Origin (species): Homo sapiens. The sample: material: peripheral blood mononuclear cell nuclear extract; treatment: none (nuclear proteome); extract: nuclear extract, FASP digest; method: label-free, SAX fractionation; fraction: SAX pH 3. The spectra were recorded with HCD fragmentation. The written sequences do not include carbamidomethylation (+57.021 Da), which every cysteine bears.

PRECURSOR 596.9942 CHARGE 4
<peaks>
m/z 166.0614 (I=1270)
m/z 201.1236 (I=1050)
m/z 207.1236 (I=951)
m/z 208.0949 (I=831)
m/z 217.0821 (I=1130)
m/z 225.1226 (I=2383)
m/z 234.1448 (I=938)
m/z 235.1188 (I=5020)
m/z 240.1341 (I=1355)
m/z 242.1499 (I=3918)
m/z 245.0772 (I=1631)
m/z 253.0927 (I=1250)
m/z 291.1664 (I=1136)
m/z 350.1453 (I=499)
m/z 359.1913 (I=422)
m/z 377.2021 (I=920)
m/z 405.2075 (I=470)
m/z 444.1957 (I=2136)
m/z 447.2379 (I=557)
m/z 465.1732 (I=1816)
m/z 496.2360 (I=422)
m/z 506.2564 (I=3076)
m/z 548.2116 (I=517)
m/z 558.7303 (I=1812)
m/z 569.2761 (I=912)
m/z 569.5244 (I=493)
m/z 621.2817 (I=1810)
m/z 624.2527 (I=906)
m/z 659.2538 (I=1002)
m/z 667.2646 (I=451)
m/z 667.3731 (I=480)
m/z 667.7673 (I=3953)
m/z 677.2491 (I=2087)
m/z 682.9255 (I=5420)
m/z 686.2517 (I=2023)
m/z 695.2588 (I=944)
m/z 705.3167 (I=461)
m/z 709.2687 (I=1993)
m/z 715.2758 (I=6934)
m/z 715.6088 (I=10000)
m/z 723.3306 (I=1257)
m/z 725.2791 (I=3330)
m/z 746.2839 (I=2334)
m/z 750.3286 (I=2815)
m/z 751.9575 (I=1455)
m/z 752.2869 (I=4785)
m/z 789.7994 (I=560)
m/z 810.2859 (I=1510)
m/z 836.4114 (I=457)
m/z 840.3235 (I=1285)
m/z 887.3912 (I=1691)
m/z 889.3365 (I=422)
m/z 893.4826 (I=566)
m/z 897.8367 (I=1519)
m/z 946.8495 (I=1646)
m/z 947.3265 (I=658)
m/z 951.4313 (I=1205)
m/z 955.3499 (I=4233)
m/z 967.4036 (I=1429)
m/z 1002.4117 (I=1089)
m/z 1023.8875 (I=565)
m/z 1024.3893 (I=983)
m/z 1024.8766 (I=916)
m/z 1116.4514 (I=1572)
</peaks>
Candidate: IQPHDDTEDSMNDHEDTNGSK [very high, 99%]
Modified residues: none; Chemical formula: C93H141N29O43S; Calculated mass: 2383.9459 Da; Matched intensity: 71%; Bonds covered: 18 of 20; Source protein: Nuclear transcription factor Y subunit beta (NFYB, P25208); Species: Homo sapiens; Measured neutral mass: 2383.948 Da
What each peak is:
207.1236	internal PH-CO
217.0821	internal DT
225.1226	b2-NH3
234.1448	y2
235.1188	internal PH
242.1499	b2
245.0772	internal ED
253.0927	internal HD
291.1664	y3
350.1453	internal PHD
405.2075	y4
444.1957	y8++
465.1732	internal PHDD
506.2564	y5
558.7303	y10++
621.2817	y6
624.2527	y11++
659.2538	y12-NH3++
667.7673	y12++
682.9255	y18+++
695.2588	internal PHDDTE
715.2758	y19+++
715.6088	y19+++ 13C
725.2791	y13++
750.3286	y7
789.7994	y14++
840.3235	y15++
887.3912	y8
889.3365	y16-NH3++
897.8367	y16++
946.8495	y17-NH3++
955.3499	y17++
1002.4117	y9
1023.8875	y18++
1024.3893	y18++ 13C
1116.4514	y10